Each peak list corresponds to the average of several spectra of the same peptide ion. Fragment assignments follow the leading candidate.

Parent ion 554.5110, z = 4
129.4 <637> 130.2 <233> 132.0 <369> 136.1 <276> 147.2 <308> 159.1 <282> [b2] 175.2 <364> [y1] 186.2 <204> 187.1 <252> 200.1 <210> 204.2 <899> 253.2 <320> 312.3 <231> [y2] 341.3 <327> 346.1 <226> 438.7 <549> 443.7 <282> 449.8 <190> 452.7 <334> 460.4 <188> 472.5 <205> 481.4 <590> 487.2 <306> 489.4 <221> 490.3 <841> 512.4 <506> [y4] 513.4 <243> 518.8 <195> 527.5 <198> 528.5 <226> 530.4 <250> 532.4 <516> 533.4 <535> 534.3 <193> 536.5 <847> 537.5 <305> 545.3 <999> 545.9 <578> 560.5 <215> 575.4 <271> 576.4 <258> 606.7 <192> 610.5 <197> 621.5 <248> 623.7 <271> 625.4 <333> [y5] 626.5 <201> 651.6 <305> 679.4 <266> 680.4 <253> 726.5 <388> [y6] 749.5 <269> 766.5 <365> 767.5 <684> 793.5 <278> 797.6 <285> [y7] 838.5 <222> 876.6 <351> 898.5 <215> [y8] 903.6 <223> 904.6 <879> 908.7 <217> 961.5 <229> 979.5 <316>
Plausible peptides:
- SASSGEASTHSDSLTATLAEHR, 0.90
Bond coverage: 8 of 21; Order taken from the database: S1-A2, S3-L14, A19-E20

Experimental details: Sample from Zea mays. Precursors were fragmented using HCD. Low-resolution MS/MS; allow 0.5 m/z on fragment masses.